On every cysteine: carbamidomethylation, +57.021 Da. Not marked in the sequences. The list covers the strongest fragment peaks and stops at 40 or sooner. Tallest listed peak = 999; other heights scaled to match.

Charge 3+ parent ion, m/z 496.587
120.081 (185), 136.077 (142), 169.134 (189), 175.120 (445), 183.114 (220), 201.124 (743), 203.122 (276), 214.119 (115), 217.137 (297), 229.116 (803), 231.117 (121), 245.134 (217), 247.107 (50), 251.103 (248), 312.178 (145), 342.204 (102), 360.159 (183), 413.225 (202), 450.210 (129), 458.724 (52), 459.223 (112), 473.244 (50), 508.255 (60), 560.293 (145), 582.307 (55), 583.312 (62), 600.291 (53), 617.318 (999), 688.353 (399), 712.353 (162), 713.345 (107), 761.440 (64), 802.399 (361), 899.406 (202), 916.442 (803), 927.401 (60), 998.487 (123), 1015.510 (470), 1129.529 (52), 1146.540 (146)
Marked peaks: 175.120 is y1 +R | 312.178 is y2 +H | 413.225 is y3 +T | 560.293 is y4 +F | 617.318 is y5 +G | 688.353 is y6 +A | 802.399 is y7 +N | 916.442 is y8 +N | 458.724 is y8++ | 1015.510 is y9 +V | 508.255 is y9++ | 1146.540 is y10 +M | 229.116 is b2 +ID | 342.204 is b3 +I | 473.244 is b4 +M | 600.291 is y5-NH3 | 899.406 is y8-NH3 | 450.210 is y8-NH3++ | 998.487 is y9-NH3 | 1129.529 is y10-NH3 | 201.124 is a2 | 203.122 is internal-MV-CO | 214.119 is internal-VN | 217.137 is internal-IM-CO | 231.117 is internal-MV | 245.134 is internal-IM | 360.159 is internal-DIM | 120.081 is Imm-F
Match: IDIMVNNAGFTHR
Estimated confidence: 99%
Alternatives: none
PTMs: none
Chemical formula: C64H102N20O19S
Intensity explained: 84%
Stretches of unproven order: I1-D2

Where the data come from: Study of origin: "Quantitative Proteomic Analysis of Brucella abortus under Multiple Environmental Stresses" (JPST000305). Sample organism: Brucella abortus. Sample details: strain: 104-M; material: cells. Digestion: trypsin. The peptides were measured on Q Exactive.